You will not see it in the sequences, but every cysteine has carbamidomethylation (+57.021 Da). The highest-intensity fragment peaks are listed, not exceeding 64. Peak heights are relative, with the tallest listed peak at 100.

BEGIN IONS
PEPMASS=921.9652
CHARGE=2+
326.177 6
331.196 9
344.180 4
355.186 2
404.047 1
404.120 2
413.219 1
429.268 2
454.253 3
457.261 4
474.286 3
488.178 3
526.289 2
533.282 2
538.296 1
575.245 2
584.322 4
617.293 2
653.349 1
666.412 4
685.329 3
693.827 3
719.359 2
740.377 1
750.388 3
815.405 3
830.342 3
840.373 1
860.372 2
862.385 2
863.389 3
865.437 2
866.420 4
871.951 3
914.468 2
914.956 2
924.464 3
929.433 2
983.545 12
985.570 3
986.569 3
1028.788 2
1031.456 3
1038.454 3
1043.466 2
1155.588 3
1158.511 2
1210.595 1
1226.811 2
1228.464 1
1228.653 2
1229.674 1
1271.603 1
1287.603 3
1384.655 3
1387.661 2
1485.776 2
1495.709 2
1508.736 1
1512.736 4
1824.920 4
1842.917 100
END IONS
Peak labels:
y3: 331.196
y9: 983.545
y11: 1155.588
y13^2: 693.827
y14^2: 750.388
y16^2: 865.437
b3: 344.180
b4: 457.261
b5: 617.293
b8: 860.372
b14: 1512.736
y13-NH3^2: 685.329
b3-H2O: 326.177
b14-NH3: 1495.709
a4: 429.268
prec: 1842.917
int(CAGD): 404.120
Peptide call: ITEICAGDPNKIEAPSK, 90%
Mass error: -1.9 ppm
Cleavages seen: 7 of 16
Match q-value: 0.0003
Source protein: Granzyme N (Gzmn, Q920S1)
Protein positions: 185-201
Protein's organism: Mus musculus
Order not shown by the fragments: T2-E3, G7-D8, P9-A14, P15-K17

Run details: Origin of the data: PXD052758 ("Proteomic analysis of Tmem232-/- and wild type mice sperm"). Organism: Mus musculus. The sample: material: sperm from caudal epididymis; time: 8 weeks old; multiplexed genotypes: Tmem232 knockout and wild type. The proteins were cleaved with trypsin. Measured on timsTOF Pro. Fragments with a clear isotope pattern were recalculated as singly charged ions.